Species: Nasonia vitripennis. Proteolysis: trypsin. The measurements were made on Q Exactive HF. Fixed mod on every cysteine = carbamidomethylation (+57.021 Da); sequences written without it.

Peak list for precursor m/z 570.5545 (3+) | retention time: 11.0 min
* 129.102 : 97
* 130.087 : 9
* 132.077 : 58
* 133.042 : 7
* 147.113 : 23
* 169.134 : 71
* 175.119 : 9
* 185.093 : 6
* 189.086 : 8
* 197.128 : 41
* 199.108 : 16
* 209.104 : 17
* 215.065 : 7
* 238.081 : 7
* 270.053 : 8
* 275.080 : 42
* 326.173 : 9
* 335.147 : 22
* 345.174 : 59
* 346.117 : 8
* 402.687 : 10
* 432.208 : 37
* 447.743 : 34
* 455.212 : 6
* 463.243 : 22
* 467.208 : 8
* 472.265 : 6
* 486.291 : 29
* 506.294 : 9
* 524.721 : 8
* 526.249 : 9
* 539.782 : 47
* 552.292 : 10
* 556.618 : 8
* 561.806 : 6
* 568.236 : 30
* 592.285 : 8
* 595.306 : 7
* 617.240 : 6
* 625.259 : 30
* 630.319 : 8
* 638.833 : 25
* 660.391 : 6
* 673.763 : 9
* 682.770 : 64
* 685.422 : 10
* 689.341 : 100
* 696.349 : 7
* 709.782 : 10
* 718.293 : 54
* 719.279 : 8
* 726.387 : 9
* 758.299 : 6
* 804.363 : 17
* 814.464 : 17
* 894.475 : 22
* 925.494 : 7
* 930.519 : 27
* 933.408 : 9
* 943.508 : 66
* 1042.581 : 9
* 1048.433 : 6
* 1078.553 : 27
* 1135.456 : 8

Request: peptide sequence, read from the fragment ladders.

In neutral form, the 3+ precursor at m/z 570.5545 has a mass of 1708.642 Da.

From the C-terminus, the y series, with water plus one proton (19.018) as its origin:
y1 175.119: +156.101 = R
y2 335.147: +160.028 = C(+57.02)
y3 463.243: +128.096 = K
y4 592.285: +129.042 = E
y5 689.341: +97.056 = P
y6 804.363: +115.022 = D
y7 933.408: +129.045 = E
y8 1048.433: +115.025 = D
y9 1135.456: +87.023 = S
Spacing between the final y ion and MH+: 574.19 = a gap (residues unknown)

Beginning at a proton (1.007), read the b ions from the N-terminus:
b2 275.080: +274.073 = tentatively C(+57.02) + N, order unknown
b3 346.117: +71.037 = A

From b 346.117, y 1135.456 and the neutral mass: 229.08 = tentatively D + N, order unknown

Together the steps give [gap 274.073]A[gap 229.08]SDEDPEKCR, with each open stretch written as its mass.

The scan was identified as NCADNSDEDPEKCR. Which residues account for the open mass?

NC[+57.0215] accounts for the 274.073 gap (calc. 274.074).
DN accounts for the 229.08 gap (calc. 229.070).
Total: 1708.642 Da calculated, 1708.642 Da from the precursor.

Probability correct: 99%
Fragment assignments: 133.042 (imm. C(cam)); 175.119 (y1); 275.080 (b2); 335.147 (y2); 345.174 (y5^2); 346.117 (b3); 402.687 (y6^2); 463.243 (y3); 467.208 (y7^2); 524.721 (y8^2); 568.236 (y9^2); 592.285 (y4); 625.259 (y10^2); 673.763 (y11-H2O^2); 682.770 (y11^2); 689.341 (y5); 709.782 (y12-NH3^2); 718.293 (y12^2); 804.363 (y6); 933.408 (y7); 1048.433 (y8); 1135.456 (y9)